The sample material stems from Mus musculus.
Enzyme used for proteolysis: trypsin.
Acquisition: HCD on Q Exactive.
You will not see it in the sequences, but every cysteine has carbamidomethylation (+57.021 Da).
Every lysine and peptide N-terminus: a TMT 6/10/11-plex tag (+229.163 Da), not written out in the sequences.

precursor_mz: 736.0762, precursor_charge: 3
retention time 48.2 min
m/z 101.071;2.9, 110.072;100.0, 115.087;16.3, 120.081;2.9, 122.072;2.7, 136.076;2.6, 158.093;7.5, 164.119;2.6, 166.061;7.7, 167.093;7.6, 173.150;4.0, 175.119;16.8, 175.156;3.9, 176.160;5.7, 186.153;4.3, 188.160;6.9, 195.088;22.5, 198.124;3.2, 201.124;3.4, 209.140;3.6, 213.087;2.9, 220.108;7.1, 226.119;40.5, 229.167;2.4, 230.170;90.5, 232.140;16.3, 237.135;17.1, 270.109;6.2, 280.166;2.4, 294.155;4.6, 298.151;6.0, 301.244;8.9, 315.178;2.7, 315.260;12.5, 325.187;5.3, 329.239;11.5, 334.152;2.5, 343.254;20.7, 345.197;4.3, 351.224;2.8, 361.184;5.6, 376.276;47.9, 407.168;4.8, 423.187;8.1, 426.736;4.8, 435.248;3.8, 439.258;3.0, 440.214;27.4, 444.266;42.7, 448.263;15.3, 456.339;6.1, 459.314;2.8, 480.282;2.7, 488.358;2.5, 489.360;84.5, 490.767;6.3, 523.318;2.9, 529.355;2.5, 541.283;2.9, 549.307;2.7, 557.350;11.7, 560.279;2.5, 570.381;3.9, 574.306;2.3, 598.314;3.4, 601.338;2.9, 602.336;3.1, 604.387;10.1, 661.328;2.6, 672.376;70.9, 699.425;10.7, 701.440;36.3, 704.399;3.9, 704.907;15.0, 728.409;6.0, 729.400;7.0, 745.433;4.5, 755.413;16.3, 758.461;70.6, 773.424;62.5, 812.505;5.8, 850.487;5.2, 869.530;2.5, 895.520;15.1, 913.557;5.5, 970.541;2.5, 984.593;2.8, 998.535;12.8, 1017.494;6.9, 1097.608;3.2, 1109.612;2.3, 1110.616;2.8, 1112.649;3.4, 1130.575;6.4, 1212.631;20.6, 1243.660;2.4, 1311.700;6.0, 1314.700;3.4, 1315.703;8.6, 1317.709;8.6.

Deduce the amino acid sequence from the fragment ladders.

The precursor appears at m/z 736.0762 with charge 3+; its neutral mass is 2205.207 Da.

In the y series, reading runs from the C-terminus and begins at water plus a proton (19.018):
y1 376.276: +357.258 = K(+229.16)
y2 489.360: +113.084 = L/I
y3 604.387: +115.027 = D
y4 701.440: +97.053 = P
y5 758.461: +57.021 = G
y6 895.520: +137.059 = H
y8 1109.612: +214.092 = a gap that fits D + V (order open)
Whole peptide (MH+) minus the last y ion: 1096.60 = an unresolved gap

b-ion ladder, read starting at the N-terminus, from a single proton (1.007):
b1 329.239: +328.232 = V with the terminal +229.16
b2 444.266: +115.027 = D
b3 557.350: +113.084 = L/I
b4 672.376: +115.026 = D
b5 773.424: +101.048 = T
b7 998.535: +225.111 = a gap that fits P + Q (order open)
b8 1097.608: +99.073 = V
b9 1212.631: +115.023 = D
b10 1311.700: +99.069 = V

From these steps alone: VDLDT[225.111]VDVHGPDLK. L is written for L/I.

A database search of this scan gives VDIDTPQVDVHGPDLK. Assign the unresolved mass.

225.111 = PQ (calculated 225.111)
The peptide's calculated mass is 2205.205 Da.

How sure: 0.99
Marked peaks:
101.071	immonium Q
110.072	immonium H
167.093	HG-CO internal
195.088	HG internal
198.124	PQ-CO internal
209.140	VH-CO internal
213.087	PD internal
226.119	PQ internal
230.170	whole tag
237.135	VH internal
270.109	GPD internal
294.155	VHG internal
301.244	a1+
325.187	PQV internal
329.239	b1+
351.224	y4++
376.276	y1+
407.168	HGPD internal
439.258	y6-H2O++
440.214	PQVD internal
444.266	b2+
448.263	y6++
489.360	y2+
529.355	a3+
557.350	b3+
604.387	y3+
672.376	b4+
701.440	y4+
745.433	a5+
755.413	b5-H2O+
758.461	y5+
773.424	b5+
895.520	y6+
970.541	a7+
998.535	b7+
1097.608	b8+
1109.612	y8+
1110.616	y8+ iso1
1212.631	b9+
1311.700	b10+